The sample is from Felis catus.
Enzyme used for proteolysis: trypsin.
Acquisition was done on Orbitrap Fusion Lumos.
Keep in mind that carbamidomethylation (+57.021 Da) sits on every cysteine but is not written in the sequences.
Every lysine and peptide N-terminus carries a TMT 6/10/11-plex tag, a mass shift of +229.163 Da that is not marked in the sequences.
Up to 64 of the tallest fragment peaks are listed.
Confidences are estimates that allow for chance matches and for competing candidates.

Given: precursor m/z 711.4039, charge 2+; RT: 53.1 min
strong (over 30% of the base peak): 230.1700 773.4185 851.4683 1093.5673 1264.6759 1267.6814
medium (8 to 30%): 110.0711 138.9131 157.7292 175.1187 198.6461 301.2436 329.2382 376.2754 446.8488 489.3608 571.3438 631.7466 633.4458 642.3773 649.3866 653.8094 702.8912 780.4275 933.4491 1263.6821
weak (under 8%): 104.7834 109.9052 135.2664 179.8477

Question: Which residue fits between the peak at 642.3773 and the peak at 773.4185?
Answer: The difference is 131.0412, which corresponds to methionine (M), residue mass 131.0405.

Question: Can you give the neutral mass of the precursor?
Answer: 1420.793 Da [(m/z − 1.00728) × 2].

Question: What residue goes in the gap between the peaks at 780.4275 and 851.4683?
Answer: Subtraction gives 71.0408, which matches the residue mass of alanine (A) (71.0371).

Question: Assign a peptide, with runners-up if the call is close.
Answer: VNQAMCLK
Assignment confidence: very strong, 99%

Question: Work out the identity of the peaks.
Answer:
230.1700 → tag ion
301.2436 → a1
329.2382 → b1
376.2754 → y1
489.3608 → y2
571.3438 → b3
642.3773 → b4
649.3866 → y3
702.8912 → parent-NH3++
773.4185 → b5
780.4275 → y4
851.4683 → y5
933.4491 → b6
1093.5673 → y7

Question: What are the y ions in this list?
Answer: y1, y2, y3, y4, y5 and y7.

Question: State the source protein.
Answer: L-gulonate 3-dehydrogenase (CRYL1, A0ABI7YSW0), residues 280 to 287.

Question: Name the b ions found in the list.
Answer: b1, b3, b4, b5 and b6.

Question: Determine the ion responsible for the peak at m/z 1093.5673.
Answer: m/z 1093.5673 represents y7, namely the last 7 residues (NQAMCLK), charge 1+.